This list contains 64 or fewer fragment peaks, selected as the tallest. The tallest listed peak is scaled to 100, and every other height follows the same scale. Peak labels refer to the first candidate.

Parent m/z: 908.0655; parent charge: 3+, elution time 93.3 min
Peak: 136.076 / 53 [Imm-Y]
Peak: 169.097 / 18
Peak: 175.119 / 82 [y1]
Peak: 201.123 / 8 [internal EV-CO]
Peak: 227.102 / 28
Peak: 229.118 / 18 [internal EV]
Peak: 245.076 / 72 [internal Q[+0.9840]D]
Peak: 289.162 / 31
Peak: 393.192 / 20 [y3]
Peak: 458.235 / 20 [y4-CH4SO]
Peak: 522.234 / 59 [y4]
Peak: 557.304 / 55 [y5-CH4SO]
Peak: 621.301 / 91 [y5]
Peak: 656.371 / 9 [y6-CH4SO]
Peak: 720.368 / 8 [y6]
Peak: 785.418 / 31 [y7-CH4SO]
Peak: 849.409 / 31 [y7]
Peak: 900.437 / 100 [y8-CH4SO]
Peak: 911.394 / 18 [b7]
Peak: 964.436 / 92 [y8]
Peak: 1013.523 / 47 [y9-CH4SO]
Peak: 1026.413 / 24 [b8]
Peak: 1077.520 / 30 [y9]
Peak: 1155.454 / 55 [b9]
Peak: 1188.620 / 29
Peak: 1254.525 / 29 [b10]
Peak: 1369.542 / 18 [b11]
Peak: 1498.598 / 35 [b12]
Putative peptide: FREGYEQ[+0.9840]DEVDEFLDEVVEAM[+15.9949]R - probable
PTMs: deamidation on Q7 and oxidation on M21 | Elemental formula: C117H172N28O45S | Monoisotopic mass: 2721.1752 Da | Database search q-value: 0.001 | Neutral mass: 2721.175 Da | Residues the ladder does not order: F1-Q7, A20-M21

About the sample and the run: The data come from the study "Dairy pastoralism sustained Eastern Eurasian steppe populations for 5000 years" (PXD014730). Conditions of this sample: organism: Homo sapiens (ancient); material: dental calculus; extract: demineralized, SP3 protein extraction. Proteolytic enzyme: trypsin. Measurements were performed with Q Exactive as the instrument.